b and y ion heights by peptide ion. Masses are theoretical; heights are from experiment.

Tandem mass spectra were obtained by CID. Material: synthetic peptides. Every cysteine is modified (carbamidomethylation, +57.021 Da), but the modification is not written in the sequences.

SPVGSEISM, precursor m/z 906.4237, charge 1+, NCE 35
(284.160 2) <b3>
(341.182 7) <b4>
(350.174 4) <y3>
(428.214 6) <b5>
(479.217 1) <y4>
(557.257 46) <b6>
(623.271 7) <y6>
(670.341 100) <b7>
(722.339 9) <y7>
(757.373 33) <b8>
(819.392 3) <y8>

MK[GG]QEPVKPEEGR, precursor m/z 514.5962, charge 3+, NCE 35
(175.119 2) <y1>
(187.596 1) <b2^2>
(232.140 23) <y2>
(251.626 1) <b3^2>
(294.143 13) <y5^2>
(316.147 2) <b4^2>
(358.190 20) <y6^2>
(361.183 10) <y3>
(364.673 4) <b5^2>
(374.186 16) <b2>
(407.725 3) <y7^2>
(414.208 4) <b6^2>
(456.251 53) <y8^2>
(478.255 5) <b7^2>
(490.226 22) <y4>
(502.244 26) <b3>
(520.772 2) <y9^2>
(526.781 6) <b8^2>
(584.801 73) <y10^2>
(587.278 100) <y5>
(591.303 7) <b9^2>
(631.287 16) <b4>
(655.824 19) <b10^2>
(684.335 5) <b11^2>
(705.870 26) <y11^2>
(715.373 24) <y6>
(728.340 2) <b5>
(814.442 1) <y7>
(827.408 27) <b6>
(911.495 4) <y8>
(955.503 3) <b7>

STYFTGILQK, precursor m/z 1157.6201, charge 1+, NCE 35
(388.255 78) <y3>
(499.219 6) <b4>
(501.340 25) <y4>
(558.361 89) <y5>
(600.266 14) <b5>
(657.288 34) <b6>
(659.409 100) <y6>
(770.372 75) <b7>
(806.477 94) <y7>
(883.456 52) <b8>
(969.540 77) <y8>
(1011.515 25) <b9>
(1070.588 6) <y9>

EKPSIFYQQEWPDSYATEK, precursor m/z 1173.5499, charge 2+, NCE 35
(377.203 6) <y3>
(448.240 7) <y4>
(555.314 6) <b5>
(611.304 4) <y5>
(698.336 43) <y6>
(702.382 6) <b6>
(813.362 3) <y7>
(865.445 7) <b7>
(868.402 1) <b14^2>
(896.397 3) <y14^2>
(910.415 100) <y8>
(985.452 1) <b16^2>
(993.504 14) <b8>
(996.455 3) <y16^2>
(1044.981 14) <y17^2>
(1096.495 43) <y9>
(1100.497 12) <b18^2>
(1109.029 4) <y18^2>
(1121.563 10) <b9>
(1225.537 13) <y10>
(1250.605 16) <b10>
(1353.596 12) <y11>
(1436.684 14) <b11>
(1481.654 9) <y12>
(1533.737 1) <b12>
(1644.718 12) <y13>
(1648.764 7) <b13>
(1791.786 9) <y14>

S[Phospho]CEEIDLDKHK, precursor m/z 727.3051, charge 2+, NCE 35
(284.172 36) <y2>
(320.692 1) <y5^2>
(328.036 5) <b2>
(412.267 62) <y3>
(457.079 15) <b3>
(499.269 12) <y8^2>
(527.294 21) <y4>
(563.791 41) <y9^2>
(585.723 10) <b9^2>
(586.121 29) <b4>
(640.378 81) <y5>
(643.806 100) <y10^2>
(654.252 17) <b10^2>
(699.206 37) <b5>
(755.405 52) <y6>
(814.232 12) <b6>
(868.489 32) <y7>
(927.317 9) <b7>
(997.531 38) <y8>
(1042.344 26) <b8>
(1126.574 9) <y9>
(1170.438 7) <b9>
(1307.497 2) <b10>

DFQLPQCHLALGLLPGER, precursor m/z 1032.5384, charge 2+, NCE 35
(391.161 10) <b3>
(458.236 56) <y4>
(504.245 8) <b4>
(570.269 2) <b9^2>
(571.320 29) <y5>
(588.348 6) <y11^2>
(601.298 2) <b5>
(662.329 6) <b11^2>
(668.364 4) <y12^2>
(684.404 8) <y6>
(690.840 6) <b12^2>
(729.357 4) <b6>
(732.393 2) <y13^2>
(741.425 52) <y7>
(747.382 6) <b13^2>
(780.919 100) <y14^2>
(803.924 6) <b14^2>
(837.461 27) <y15^2>
(852.451 8) <b15^2>
(854.509 38) <y8>
(880.961 6) <b16^2>
(889.387 15) <b7>
(901.491 25) <y16^2>
(925.547 42) <y9>
(945.483 15) <b17^2>
(975.025 88) <y17^2>
(1038.631 17) <y10>
(1139.530 19) <b9>
(1175.690 23) <y11>
(1210.567 19) <b10>
(1323.651 35) <b11>
(1335.720 23) <y12>
(1380.673 8) <b12>
(1463.779 8) <y13>
(1493.757 27) <b13>
(1560.832 100) <y14>
(1606.841 73) <b14>
(1673.916 8) <y15>
(1889.958 10) <b17>

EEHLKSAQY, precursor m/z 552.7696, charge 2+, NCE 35
(182.081 6) <y1>
(259.092 2) <b2>
(310.140 7) <y2>
(381.177 2) <y3>
(396.151 11) <b3>
(398.203 7) <b7^2>
(423.727 100) <y7^2>
(462.233 25) <b8^2>
(468.209 5) <y4>
(488.248 7) <y8^2>
(509.235 12) <b4>
(596.304 35) <y5>
(637.330 5) <b5>
(709.388 25) <y6>
(724.362 1) <b6>
(795.400 5) <b7>
(846.447 8) <y7>
(923.458 8) <b8>